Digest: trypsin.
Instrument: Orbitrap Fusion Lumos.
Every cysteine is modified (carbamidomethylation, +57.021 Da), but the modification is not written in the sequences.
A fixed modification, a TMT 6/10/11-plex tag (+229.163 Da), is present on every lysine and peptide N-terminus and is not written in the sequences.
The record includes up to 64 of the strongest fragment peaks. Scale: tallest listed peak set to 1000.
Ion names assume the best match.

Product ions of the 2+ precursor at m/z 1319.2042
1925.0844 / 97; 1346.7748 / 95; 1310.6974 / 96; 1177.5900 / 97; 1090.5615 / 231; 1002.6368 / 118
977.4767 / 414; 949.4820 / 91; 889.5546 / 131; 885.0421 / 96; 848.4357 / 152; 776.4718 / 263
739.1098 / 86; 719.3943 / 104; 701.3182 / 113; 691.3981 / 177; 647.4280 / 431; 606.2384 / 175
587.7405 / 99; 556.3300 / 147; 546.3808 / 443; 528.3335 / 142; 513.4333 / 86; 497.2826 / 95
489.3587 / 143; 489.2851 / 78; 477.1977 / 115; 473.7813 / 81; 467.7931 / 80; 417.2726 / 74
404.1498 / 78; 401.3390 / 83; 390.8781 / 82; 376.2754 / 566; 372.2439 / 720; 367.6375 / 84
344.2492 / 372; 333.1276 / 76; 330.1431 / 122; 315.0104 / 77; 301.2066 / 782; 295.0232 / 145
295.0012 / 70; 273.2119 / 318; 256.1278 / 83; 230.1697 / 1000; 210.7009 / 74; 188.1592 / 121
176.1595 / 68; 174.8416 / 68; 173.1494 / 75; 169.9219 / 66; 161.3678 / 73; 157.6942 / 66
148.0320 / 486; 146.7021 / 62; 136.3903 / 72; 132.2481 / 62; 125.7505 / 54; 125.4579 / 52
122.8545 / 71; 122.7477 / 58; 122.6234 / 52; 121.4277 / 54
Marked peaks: 230.1697 -> cleaved tag, 301.2066 -> b1, 372.2439 -> b2, 376.2754 -> y1, 546.3808 -> y3, 647.4280 -> y4, 977.4767 -> b7, 344.2492 -> a2, 273.2119 -> a1, 776.4718 -> y5, 1090.5615 -> b8, 691.3981 -> a5, 606.2384 -> int. PSYEE, 848.4357 -> b6, 556.3300 -> b4, 489.3587 -> y2, 528.3335 -> a4, 889.5546 -> y6, 330.1431 -> int. NSQ, 1002.6368 -> y7, 477.1977 -> int. PSYE, 719.3943 -> b5, 1177.5900 -> b9, 1310.6974 -> parent-NH3++, 1346.7748 -> y10, 949.4820 -> a7, 256.1278 -> int. APS
Putative peptide: AAPSYEELSNSQELLETGIK, confident, 99%
Modifications: only the fixed ones | Calculated monoisotopic mass: 2636.3951 Da | Error: -0.5 ppm | Cleavages seen: 16 of 19 | Measured neutral mass: 2636.394 Da